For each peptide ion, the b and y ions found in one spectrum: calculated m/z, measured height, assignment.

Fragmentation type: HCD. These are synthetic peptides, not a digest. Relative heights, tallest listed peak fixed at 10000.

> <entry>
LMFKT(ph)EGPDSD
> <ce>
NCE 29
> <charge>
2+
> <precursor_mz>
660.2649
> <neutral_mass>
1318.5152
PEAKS
> 134.045 1200 y1
> 221.077 3501 y2
> 245.132 6201 b2
> 392.200 1000 b3
> 433.157 3201 y4
> 830.352 1899 b6
> 928.330 2300 y8
> 1075.398 10000 y9

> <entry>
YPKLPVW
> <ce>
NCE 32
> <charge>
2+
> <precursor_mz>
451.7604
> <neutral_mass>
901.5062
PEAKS
> 205.097 10000 y1
> 261.123 1000 b2
> 300.181 2100 b5(2+)
> 370.229 2100 y6(2+)
> 389.218 2400 b3
> 401.218 5698 y3
> 502.302 6099 b4
> 514.302 1600 y4
> 599.355 1801 b5
> 698.424 5601 b6
> 739.450 4199 y6

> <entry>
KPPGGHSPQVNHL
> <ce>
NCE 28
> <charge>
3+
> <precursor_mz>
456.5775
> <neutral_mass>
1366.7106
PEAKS
> 132.102 1801 y1
> 226.155 1000 b2
> 269.161 1400 y2
> 287.658 1000 b6(2+)
> 331.174 2500 b7(2+)
> 354.195 4199 y6(2+)
> 383.204 500 y3
> 397.711 1300 y7(2+)
> 443.730 500 b9(2+)
> 482.272 700 y4
> 550.286 800 b11(2+)
> 571.789 10000 y11(2+)
> 574.310 900 b6
> 618.815 1400 b12(2+)
> 620.315 9502 y12(2+)
> 661.342 1000 b7
> 707.383 2700 y6

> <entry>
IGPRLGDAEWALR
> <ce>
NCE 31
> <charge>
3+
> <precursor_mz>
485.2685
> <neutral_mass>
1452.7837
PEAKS
> 171.113 700 b2
> 175.119 1200 y1
> 273.163 400 y4(2+)
> 288.203 1000 y2
> 355.203 300 b7(2+)
> 359.240 3401 y3
> 424.267 200 b4
> 455.243 100 b9(2+)
> 545.319 5298 y4
> 548.283 100 b10(2+)
> 642.346 3999 y11(2+)
> 670.857 10000 y12(2+)
> 674.362 1300 y5
> 709.399 1899 b7
> 745.399 700 y6
> 780.436 2000 b8
> 909.479 2200 b9
> 917.448 200 y8
> 1030.532 200 y9

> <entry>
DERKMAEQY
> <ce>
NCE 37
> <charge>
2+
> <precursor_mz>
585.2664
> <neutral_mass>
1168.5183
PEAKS
> 182.081 7598 y1
> 245.077 1300 b2
> 310.140 1200 y2
> 330.660 600 b5(2+)
> 366.179 1300 b6(2+)
> 385.181 600 y6(2+)
> 401.178 4399 b3
> 430.700 2900 b7(2+)
> 494.729 2000 b8(2+)
> 527.753 700 y8(2+)
> 529.273 3701 b4
> 660.313 3999 b5
> 731.350 5200 b6
> 769.355 600 y6
> 860.393 10000 b7
> 988.452 2000 b8

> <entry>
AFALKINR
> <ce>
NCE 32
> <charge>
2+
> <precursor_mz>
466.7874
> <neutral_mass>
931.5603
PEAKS
> 175.119 5801 y1
> 219.113 7202 b2
> 265.674 800 y4(2+)
> 289.162 900 y2
> 290.150 4500 b3
> 322.216 1100 y5(2+)
> 357.735 3000 y6(2+)
> 402.246 5298 y3
> 431.269 3000 y7(2+)
> 530.341 8301 y4
> 643.425 7202 y5
> 714.462 10000 y6
> 861.531 600 y7

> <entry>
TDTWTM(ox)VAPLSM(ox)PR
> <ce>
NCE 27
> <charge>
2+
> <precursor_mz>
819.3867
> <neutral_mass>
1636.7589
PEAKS
> 217.082 700 b2
> 272.172 1400 y2
> 318.130 1400 b3
> 419.207 1000 y3
> 504.209 400 b4
> 506.239 1100 y4
> 605.257 800 b5
> 619.323 300 y5
> 660.826 600 y11(2+)
> 711.349 400 y12(2+)
> 716.376 10000 y6
> 752.292 600 b6
> 787.413 9199 y7
> 851.360 1000 b7
> 886.482 3000 y8
> 922.398 600 b8
> 1033.517 2600 y9
> 1134.565 3101 y10

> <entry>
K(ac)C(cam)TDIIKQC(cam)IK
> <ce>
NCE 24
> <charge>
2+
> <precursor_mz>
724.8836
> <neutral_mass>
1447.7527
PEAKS
> 147.113 2600 y1
> 331.143 6602 b2
> 420.228 1801 y3
> 547.218 5000 b4
> 595.289 5801 b9(2+)
> 660.302 2400 b5
> 676.381 8599 y5
> 773.386 2700 b6
> 789.465 5698 y6
> 902.549 6602 y7
> 1017.576 2400 y8
> 1118.624 10000 y9
> 1278.654 1801 y10

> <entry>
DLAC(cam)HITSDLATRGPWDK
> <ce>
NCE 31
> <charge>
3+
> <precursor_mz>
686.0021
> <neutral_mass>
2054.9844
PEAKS
> 147.113 5864 y1
> 229.118 10000 b2
> 262.140 4138 y2
> 300.155 3794 b3
> 448.219 345 y3
> 460.186 690 b4
> 465.743 1035 y8(2+)
> 522.285 8276 y9(2+)
> 545.272 345 y4
> 597.245 4482 b5
> 602.293 1724 y5
> 623.315 1035 y11(2+)
> 673.839 7241 y12(2+)
> 710.329 3103 b6
> 730.381 6553 y13(2+)
> 756.367 1035 b14(2+)
> 798.910 8276 y14(2+)
> 811.377 690 b7
> 859.442 2759 y7
> 878.925 4138 y15(2+)
> 897.933 1724 b16(2+)
> 914.444 5171 y16(2+)
> 930.479 3794 y8
> 955.447 3103 b17(2+)
> 1013.436 5171 b9
> 1043.563 690 y9
> 1158.590 690 y10
> 1245.622 1379 y11
> 1346.670 3103 y12
> 1459.754 345 y13

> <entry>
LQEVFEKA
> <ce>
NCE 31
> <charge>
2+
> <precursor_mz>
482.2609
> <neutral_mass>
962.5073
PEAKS
> 218.150 9102 y2
> 242.150 9302 b2
> 247.634 100 y4(2+)
> 297.168 400 y5(2+)
> 347.193 4299 y3
> 371.193 3501 b3
> 425.719 400 y7(2+)
> 470.261 600 b4
> 494.261 7798 y4
> 593.329 4500 y5
> 722.372 10000 y6
> 850.430 3401 y7

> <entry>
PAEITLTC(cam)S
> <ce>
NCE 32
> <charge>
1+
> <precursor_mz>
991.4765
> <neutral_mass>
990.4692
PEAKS
> 169.097 1801 b2
> 266.081 1100 y2
> 298.140 10000 b3
> 367.128 1000 y3
> 411.224 3501 b4
> 480.212 200 y4
> 512.271 2500 b5
> 625.356 1200 b6
> 726.403 600 b7